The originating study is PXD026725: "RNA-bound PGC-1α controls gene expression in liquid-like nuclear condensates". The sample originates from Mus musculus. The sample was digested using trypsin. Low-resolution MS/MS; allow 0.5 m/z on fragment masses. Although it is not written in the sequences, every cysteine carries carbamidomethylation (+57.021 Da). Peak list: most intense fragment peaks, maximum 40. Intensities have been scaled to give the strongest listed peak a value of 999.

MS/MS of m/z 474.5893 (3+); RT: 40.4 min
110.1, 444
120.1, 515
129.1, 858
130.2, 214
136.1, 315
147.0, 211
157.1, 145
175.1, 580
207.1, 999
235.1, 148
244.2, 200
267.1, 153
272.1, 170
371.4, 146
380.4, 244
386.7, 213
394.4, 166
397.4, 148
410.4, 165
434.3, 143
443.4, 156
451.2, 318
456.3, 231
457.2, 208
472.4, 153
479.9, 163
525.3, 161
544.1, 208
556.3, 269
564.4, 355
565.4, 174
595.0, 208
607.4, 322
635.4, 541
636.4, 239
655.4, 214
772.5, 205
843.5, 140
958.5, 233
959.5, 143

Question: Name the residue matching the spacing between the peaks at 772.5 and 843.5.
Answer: Observed 71.0, residue mass 71.0, matched to alanine (A).

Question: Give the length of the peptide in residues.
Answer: It has 12 residues.

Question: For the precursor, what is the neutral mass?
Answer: 1420.746 Da, calculated as (m/z − 1.00728) × 3.

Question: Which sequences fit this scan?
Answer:
1. SFTKDAHALIYR (prob. 0.99)

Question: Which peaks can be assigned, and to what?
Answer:
110.1	imm H
120.1	imm F
136.1	imm Y
157.1	y(1)-H2O
175.1	y(1)
207.1	a(2)
235.1	b(2)
386.7	y(6) 2+
394.4	b(7) 2+
434.3	y(3)-NH3
451.2	y(3)
479.9	y(8) 2+
544.1	y(9) 2+
564.4	y(4)
565.4	y(4) 13C
635.4	y(5)
636.4	y(5) 13C
772.5	y(6)
843.5	y(7)
958.5	y(8)
959.5	y(8) 13C

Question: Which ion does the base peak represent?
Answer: Identity of m/z 207.1: a(2) - the first 2 residues (SF), charge 1+, minus CO.

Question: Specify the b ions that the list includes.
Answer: b2 and b7.